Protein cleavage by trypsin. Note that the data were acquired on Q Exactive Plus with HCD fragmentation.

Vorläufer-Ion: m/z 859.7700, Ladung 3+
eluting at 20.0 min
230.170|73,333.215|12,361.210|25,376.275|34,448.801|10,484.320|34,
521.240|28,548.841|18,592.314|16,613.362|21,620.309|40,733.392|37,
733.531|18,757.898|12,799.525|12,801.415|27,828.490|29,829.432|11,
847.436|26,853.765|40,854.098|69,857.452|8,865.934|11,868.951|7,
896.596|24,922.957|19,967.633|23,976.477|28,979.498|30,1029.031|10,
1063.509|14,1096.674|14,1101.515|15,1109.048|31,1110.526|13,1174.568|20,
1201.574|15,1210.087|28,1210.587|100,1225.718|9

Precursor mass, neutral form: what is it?
2576.288 Da, which is the difference m/z − 1.00728 multiplied by 3.

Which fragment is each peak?
  376.275 y1+
  733.531 y2+
  896.596 y3+
  448.801 y3++
  967.633 y4+
  484.320 y4++
  1096.674 y5+
  548.841 y5++
  1225.718 y6+
  613.362 y6++
  757.898 y8++
  801.415 y9++
  865.934 y10++
  922.957 y11++
  979.498 y12++
  1029.031 y13++
  1109.048 y14++
  361.210 b1+
  521.240 b2+
  620.309 b3+
  733.392 b4+
  847.436 b5+
  976.477 b6+
  1063.509 b7+
  1101.515 b14++
  829.432 b5-H2O+
  333.215 a1+
  592.314 a3+
  853.765 precursor-H2O+++
  854.098 precursor-NH3+++
  230.170 whole tag

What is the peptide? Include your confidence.
(tmt)-MC(cam)VLNESC(cam)EEEAYK(tmt)K(tmt)
Confidence: confident

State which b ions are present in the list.
b1, b2, b3, b4, b5, b6, b7 and b14.

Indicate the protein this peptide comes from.
40S ribosomal protein S12 (CTHT_0070080, G0SHH9, Chaetomium thermophilum), residues 61 to 75.